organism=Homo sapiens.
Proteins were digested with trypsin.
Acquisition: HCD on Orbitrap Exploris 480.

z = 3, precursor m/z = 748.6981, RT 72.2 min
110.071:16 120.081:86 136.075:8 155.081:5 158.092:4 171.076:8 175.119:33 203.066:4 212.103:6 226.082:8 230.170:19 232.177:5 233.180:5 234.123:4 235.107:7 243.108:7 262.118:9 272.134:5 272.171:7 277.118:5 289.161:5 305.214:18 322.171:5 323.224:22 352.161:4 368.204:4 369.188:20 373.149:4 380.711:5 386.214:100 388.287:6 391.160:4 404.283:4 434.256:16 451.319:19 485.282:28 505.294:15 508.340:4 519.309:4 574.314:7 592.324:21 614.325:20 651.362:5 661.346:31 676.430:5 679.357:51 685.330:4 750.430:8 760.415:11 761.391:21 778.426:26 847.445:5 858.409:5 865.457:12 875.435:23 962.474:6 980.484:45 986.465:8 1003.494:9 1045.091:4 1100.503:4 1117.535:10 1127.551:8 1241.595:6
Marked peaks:
ion	m/z
F immonium	120.081
y1-NH3+	158.092
y1+	175.119
internal SD	203.066
internal PN	212.103
internal FN-CO	234.123
internal NQ	243.108
internal FN	262.118
y2-NH3+	272.134
internal FE	277.118
y2+	289.161
whole tag	305.214
y3-H2O+	368.204
y3-NH3+	369.188
internal NFE-H2O	373.149
y3+	386.214
internal NFE	391.160
b1+	434.256
y4+	485.282
b2+	505.294
b3-H2O+	574.314
b3+	592.324
y5+	614.325
a4+	651.362
b4-H2O+	661.346
b4+	679.357
a5+	750.430
b5-H2O+	760.415
y6+	761.391
b5+	778.426
b6-H2O+	847.445
y7-NH3+	858.409
b6+	865.457
y7+	875.435
b7-H2O+	962.474
b7+	980.484
y8-NH3+	986.465
y8+	1003.494
y9-NH3+	1100.503
y9+	1117.535
b8+	1127.551
b9+	1241.595
Top candidate: [TMTpro]-EASSVSDFNQNFEVPNR (confidence 99%)
Mass error: -2.4 ppm; Intensity explained: 81%; Cleavages seen: 16 of 16; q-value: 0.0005; Source protein: Myeloid cell nuclear differentiation antigen (MNDA, P41218); Position in protein: 282-298